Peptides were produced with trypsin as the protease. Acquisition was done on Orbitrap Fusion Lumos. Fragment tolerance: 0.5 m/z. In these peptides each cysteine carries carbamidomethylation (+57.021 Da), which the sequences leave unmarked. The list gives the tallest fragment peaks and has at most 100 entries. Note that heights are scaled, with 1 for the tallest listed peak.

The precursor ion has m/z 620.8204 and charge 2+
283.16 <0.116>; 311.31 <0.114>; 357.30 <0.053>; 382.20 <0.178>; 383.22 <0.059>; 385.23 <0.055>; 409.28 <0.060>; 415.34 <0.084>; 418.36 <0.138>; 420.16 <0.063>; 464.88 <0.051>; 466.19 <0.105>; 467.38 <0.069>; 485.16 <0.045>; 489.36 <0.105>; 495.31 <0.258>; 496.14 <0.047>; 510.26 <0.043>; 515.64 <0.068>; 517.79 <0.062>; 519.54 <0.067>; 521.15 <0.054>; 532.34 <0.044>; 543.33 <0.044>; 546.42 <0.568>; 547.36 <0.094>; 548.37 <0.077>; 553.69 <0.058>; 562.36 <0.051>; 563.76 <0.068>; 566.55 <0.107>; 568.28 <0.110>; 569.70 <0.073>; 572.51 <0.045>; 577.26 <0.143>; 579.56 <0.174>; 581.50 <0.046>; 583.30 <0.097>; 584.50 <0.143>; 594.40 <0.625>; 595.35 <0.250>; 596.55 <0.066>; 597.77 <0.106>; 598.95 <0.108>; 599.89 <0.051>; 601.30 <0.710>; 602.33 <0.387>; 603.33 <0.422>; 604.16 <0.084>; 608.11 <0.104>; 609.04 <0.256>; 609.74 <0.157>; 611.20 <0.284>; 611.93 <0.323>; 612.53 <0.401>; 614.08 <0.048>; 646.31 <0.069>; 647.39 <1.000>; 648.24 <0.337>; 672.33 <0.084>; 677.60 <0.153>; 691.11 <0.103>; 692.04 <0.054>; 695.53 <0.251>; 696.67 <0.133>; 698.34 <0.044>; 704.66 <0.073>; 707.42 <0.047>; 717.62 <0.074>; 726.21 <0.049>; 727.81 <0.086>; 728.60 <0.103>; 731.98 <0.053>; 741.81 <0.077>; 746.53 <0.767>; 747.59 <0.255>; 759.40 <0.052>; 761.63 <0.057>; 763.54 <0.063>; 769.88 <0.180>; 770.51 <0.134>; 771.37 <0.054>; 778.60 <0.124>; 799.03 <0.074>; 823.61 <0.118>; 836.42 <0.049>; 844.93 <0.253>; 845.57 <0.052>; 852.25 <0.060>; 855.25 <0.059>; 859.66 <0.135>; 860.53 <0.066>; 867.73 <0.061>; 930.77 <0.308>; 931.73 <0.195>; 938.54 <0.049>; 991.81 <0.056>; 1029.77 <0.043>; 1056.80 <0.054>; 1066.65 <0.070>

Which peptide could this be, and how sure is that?
1. FYALVTGANER: high

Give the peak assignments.
283.16 -> a2+ | 311.31 -> b2+ | 382.20 -> b3+ | 383.22 -> b3+ isotope | 418.36 -> y3+ | 489.36 -> y4+ | 495.31 -> b4+ | 496.14 -> b4+ isotope | 546.42 -> y5+ | 547.36 -> y5+ isotope | 594.40 -> b5+ | 595.35 -> b5+ isotope | 611.93 -> precursor-H2O++ | 647.39 -> y6+ | 648.24 -> y6+ isotope | 677.60 -> b6-H2O+ | 695.53 -> b6+ | 696.67 -> b6+ isotope | 746.53 -> y7+ | 747.59 -> y7+ isotope | 823.61 -> b8+ | 859.66 -> y8+ | 860.53 -> y8+ isotope | 930.77 -> y9+ | 931.73 -> y9+ isotope | 1066.65 -> b10+